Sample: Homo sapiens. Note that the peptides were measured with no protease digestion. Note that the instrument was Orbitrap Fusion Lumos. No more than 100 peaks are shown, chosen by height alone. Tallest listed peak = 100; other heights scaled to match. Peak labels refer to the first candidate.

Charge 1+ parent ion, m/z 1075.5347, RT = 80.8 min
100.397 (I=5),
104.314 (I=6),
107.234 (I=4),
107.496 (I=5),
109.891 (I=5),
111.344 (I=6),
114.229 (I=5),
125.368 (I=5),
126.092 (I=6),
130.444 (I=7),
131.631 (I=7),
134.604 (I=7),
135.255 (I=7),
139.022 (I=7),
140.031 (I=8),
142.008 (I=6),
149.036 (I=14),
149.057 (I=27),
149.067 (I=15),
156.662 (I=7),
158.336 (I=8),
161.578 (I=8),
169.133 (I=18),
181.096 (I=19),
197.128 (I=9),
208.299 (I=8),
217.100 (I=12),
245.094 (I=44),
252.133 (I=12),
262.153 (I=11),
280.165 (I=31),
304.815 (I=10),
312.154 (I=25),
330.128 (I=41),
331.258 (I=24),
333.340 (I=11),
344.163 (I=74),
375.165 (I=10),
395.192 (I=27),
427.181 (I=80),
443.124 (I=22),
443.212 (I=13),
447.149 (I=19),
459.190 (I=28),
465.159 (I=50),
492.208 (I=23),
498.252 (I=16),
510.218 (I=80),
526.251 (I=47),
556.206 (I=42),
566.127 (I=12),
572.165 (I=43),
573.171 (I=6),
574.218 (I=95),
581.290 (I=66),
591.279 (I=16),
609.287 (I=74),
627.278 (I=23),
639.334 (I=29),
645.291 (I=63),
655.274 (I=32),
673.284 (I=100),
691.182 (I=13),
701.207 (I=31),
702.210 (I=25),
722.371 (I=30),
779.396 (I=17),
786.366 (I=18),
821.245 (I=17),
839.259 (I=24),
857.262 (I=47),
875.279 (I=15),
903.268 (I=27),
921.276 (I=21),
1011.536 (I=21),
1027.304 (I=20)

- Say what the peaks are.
  245.094 (b2 +M(+15.99)P), 344.163 (b3 +V), 459.190 (b4 +D), 574.218 (b5 +D), 673.284 (b6 +V), 786.366 (b7 +I), 181.096 (b2-CH4SO), 280.165 (b3-CH4SO), 395.192 (b4-CH4SO), 510.218 (b5-CH4SO), 556.206 (b5-H2O), 609.287 (b6-CH4SO), 655.274 (b6-H2O), 722.371 (b7-CH4SO), 779.396 (b8-CH4SO), 217.100 (a2), 645.291 (a6), 1011.536 (precursor-CH4SO), 312.154 (int(PVD)), 330.128 (int(VDD)), 427.181 (int(PVDD)), 443.212 (int(DDVI)), 526.251 (int(PVDDV)), 639.334 (int(PVDDVI))

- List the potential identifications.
  M(+15.99)PVDDVIGTL, almost certain

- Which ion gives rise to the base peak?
  The annotation at m/z 673.284 is b6, which stands for the first 6 residues (MPVDDV), charge 1+.

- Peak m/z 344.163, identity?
  m/z 344.163 represents b3, namely the first 3 residues (MPV), charge 1+.

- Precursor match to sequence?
  Calculation gives m/z 1075.5340, hence an error of +0.7 ppm.

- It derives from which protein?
  Magnesium transporter NIPA2 (NIPA2, Q8N8Q9), residues 274 to 283.